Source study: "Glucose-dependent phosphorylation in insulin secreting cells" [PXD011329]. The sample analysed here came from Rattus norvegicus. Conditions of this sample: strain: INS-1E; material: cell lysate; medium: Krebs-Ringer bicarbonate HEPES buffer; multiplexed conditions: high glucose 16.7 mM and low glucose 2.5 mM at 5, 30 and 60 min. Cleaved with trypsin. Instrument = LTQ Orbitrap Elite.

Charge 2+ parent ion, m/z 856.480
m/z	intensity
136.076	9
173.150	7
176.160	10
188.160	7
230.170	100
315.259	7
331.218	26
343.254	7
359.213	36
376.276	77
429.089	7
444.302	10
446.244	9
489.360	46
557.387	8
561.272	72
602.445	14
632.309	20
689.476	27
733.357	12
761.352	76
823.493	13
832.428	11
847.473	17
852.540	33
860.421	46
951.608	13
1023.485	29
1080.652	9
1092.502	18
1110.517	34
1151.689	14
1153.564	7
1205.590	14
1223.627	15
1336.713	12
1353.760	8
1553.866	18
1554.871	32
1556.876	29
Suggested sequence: (tmt)-ESDAEVYSIIK(tmt) (confident, 99%)
Mods: a TMT 6/10/11-plex tag on the N-terminus and a TMT 6/10/11-plex tag on K11 | Formula: C71[13C]8H128N14[15N]2O25 | Monoisotopic mass: 1710.9446 Da | Share of listed intensity explained: 81% | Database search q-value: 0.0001
Peak assignments: Y immonium (136.076) | tag ion (230.170) | a1 (331.218) | b1 (359.213) | y1 (376.276) | b2 (446.244) | y2 (489.360) | b3 (561.272) | y3 (602.445) | b4 (632.309) | y4 (689.476) | a5 (733.357) | b5 (761.352) | a6 (832.428) | precursor-H2O^2 (847.473) | y5 (852.540) | b6 (860.421) | y6 (951.608) | b7 (1023.485) | y7 (1080.652) | b8-H2O (1092.502) | b8 (1110.517) | y8 (1151.689) | b9-H2O (1205.590) | y10-NH3 (1336.713) | y10 (1353.760)